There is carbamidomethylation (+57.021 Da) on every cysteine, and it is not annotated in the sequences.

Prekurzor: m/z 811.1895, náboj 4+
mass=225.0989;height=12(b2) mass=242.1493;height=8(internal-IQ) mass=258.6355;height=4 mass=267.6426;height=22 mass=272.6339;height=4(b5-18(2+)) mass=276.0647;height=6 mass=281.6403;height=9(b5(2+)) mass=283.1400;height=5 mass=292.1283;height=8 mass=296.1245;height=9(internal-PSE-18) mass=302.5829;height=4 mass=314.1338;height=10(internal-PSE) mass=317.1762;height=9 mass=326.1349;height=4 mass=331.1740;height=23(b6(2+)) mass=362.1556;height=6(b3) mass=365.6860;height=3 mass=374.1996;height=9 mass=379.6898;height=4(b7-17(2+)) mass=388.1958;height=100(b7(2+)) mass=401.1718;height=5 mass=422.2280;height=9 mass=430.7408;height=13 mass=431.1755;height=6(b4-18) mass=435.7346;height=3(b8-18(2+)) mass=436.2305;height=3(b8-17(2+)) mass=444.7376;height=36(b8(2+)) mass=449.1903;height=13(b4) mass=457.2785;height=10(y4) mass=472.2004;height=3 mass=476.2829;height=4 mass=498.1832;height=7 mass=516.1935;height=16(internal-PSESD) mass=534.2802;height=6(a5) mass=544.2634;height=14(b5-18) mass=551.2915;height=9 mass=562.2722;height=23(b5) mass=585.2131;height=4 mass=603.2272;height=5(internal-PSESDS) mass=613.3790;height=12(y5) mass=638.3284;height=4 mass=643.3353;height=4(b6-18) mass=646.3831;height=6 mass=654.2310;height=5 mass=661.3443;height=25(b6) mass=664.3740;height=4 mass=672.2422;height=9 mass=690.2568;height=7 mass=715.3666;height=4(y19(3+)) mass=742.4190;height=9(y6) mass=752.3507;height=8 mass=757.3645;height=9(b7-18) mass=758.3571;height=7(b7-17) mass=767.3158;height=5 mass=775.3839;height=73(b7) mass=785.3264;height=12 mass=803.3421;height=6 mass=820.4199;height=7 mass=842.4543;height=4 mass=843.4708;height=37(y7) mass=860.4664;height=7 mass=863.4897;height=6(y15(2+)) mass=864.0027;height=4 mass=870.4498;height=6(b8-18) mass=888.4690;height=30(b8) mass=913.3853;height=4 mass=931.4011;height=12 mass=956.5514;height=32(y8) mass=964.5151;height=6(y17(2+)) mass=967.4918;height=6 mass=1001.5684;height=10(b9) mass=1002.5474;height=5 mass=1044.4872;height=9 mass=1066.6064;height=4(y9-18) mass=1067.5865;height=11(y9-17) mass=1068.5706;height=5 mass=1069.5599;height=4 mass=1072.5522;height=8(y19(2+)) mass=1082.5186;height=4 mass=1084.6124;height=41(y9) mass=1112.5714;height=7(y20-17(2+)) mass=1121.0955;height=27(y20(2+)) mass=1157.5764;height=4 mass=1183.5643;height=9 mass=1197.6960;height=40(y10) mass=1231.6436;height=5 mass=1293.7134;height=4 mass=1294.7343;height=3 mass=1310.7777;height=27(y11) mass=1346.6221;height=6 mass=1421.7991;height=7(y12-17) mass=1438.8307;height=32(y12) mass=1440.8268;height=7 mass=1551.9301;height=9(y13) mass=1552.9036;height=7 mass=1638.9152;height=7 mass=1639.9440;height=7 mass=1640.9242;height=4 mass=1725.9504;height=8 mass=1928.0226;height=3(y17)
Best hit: HSHSIVNILPSESDSSIQLLQITERPNVK
Confidence: very high
Modified residues: none
Monoisotopic mass: 3240.7103 Da
Precursor mass error: +5.7 ppm
Cleavages seen: 21 of 28
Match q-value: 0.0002
From protein: 26S protease regulatory subunit 6B, putative (PF3D7_0413600, Q8I1V1)
Position in protein: 108-136
Taxon: Plasmodium falciparum

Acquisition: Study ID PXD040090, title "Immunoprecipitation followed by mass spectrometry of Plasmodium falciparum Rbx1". The specimen is from Plasmodium falciparum 3D7. Interaction partners of the Plasmodium falciparum RING-box protein Rbx1 were identified by Myc-Trap immunoprecipitation from parasites episomally expressing myc-tagged PfRbx1. Wild type D10 parasites processed the same way served as the control, with three experiments each. Recorded for this sample: genotype: episomal PfRbx1-myc expression; treatment: Myc-Trap immunoprecipitation; extract: anti-Myc immunoprecipitate eluate. Proteins were digested with trypsin. Spectra were acquired by HCD fragmentation; the instrument was Q Exactive HF.